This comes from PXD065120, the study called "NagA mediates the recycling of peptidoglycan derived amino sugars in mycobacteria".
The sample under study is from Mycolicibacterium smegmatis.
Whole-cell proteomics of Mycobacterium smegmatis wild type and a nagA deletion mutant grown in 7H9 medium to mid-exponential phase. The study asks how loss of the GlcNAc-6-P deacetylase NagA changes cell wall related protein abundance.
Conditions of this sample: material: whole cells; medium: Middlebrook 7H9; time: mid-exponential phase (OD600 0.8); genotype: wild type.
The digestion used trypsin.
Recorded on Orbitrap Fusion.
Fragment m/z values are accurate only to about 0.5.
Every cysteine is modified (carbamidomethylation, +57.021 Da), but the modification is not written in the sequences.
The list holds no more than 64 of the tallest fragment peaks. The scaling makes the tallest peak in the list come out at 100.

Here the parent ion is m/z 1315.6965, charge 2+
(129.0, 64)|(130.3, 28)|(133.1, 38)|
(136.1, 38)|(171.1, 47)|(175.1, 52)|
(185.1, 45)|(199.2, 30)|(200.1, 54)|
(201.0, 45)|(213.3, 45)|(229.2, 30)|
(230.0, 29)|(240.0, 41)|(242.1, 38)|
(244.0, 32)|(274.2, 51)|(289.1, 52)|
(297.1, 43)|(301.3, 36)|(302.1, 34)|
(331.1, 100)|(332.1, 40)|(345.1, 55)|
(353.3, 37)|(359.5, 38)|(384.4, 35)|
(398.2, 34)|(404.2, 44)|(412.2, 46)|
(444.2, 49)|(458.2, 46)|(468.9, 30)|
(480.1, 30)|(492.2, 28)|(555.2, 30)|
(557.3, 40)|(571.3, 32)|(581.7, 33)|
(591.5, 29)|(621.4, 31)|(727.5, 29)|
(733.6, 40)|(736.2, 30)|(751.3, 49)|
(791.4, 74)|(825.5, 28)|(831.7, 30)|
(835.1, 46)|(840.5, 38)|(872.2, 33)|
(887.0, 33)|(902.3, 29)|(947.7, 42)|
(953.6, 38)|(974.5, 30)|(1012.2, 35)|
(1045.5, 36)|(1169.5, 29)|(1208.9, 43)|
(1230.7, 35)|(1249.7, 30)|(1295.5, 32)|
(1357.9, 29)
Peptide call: VACLLQGVDNVYETDLLRPVIDK
ID confidence: 90%
Mods: only the fixed ones
Molecular formula: C116H192N30O37S
Monoisotopic mass: 2629.3785 Da
Matched intensity: 21%
Cleavages seen: 8 of 22
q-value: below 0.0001
Organism: Mycolicibacterium smegmatis
Precursor neutral mass: 2629.378 Da
Assigned peaks:
(129.0, 64) y1-H2O|(130.3, 28) ?|(133.1, 38) ?|
(136.1, 38) imm Y|(171.1, 47) b2|(175.1, 52) ?|
(185.1, 45) ?|(199.2, 30) ?|(200.1, 54) ?|
(201.0, 45) ?|(213.3, 45) ?|(229.2, 30) ?|
(230.0, 29) ?|(240.0, 41) ?|(242.1, 38) ?|
(244.0, 32) ?|(274.2, 51) ?|(289.1, 52) ?|
(297.1, 43) ?|(301.3, 36) ?|(302.1, 34) ?|
(331.1, 100) b3|(332.1, 40) ?|(345.1, 55) ?|
(353.3, 37) ?|(359.5, 38) ?|(384.4, 35) ?|
(398.2, 34) ?|(404.2, 44) ?|(412.2, 46) ?|
(444.2, 49) b4|(458.2, 46) ?|(468.9, 30) ?|
(480.1, 30) ?|(492.2, 28) ?|(555.2, 30) ?|
(557.3, 40) b5|(571.3, 32) y5|(581.7, 33) ?|
(591.5, 29) ?|(621.4, 31) ?|(727.5, 29) y6|
(733.6, 40) ?|(736.2, 30) ?|(751.3, 49) ?|
(791.4, 74) ?|(825.5, 28) ?|(831.7, 30) ?|
(835.1, 46) ?|(840.5, 38) y7|(872.2, 33) ?|
(887.0, 33) ?|(902.3, 29) ?|(947.7, 42) ?|
(953.6, 38) y8|(974.5, 30) ?|(1012.2, 35) ?|
(1045.5, 36) ?|(1169.5, 29) b11 or y10|(1208.9, 43) ?|
(1230.7, 35) y21^2|(1249.7, 30) ?|(1295.5, 32) ?|
(1357.9, 29) ?